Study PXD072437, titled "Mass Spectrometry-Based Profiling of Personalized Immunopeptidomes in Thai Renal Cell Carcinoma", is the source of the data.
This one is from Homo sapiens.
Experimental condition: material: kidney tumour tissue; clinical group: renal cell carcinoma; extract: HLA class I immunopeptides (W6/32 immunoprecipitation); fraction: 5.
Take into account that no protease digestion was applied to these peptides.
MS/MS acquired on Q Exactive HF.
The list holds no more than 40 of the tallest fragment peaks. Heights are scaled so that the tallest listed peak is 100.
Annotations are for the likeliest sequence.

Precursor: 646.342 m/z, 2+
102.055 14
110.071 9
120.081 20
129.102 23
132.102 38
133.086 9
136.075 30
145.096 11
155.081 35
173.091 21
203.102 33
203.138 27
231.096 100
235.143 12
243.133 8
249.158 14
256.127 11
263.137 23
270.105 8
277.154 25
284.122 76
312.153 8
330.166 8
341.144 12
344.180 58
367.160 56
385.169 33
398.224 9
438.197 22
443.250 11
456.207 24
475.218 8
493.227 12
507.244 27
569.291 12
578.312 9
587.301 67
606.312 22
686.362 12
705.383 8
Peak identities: 132.102 -> y1 | 203.138 -> y2 | 587.301 -> y6 | 686.362 -> y7 | 231.096 -> b2 | 344.180 -> b3 | 507.244 -> b4 | 606.312 -> b5 | 705.383 -> b6 | 569.291 -> y6-H2O | 203.102 -> a2 | 145.096 -> internal-TA-CO | 155.081 -> internal-PG | 173.091 -> internal-TA | 235.143 -> internal-YV-CO | 243.133 -> internal-EI | 249.158 -> internal-IY-CO | 263.137 -> internal-YV | 277.154 -> internal-IY | 284.122 -> internal-PGE | 385.169 -> internal-PGET | 456.207 -> internal-PGETA | 102.055 -> imm(E) | 136.075 -> imm(Y)
Best match: TEIYVVPGETAL (0.99)
Modifications: none | Calculated mass: 1290.6707 Da | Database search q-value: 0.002 | Precursor neutral mass: 1290.669 Da | Residues the ladder does not order: T1-E2, P7-T10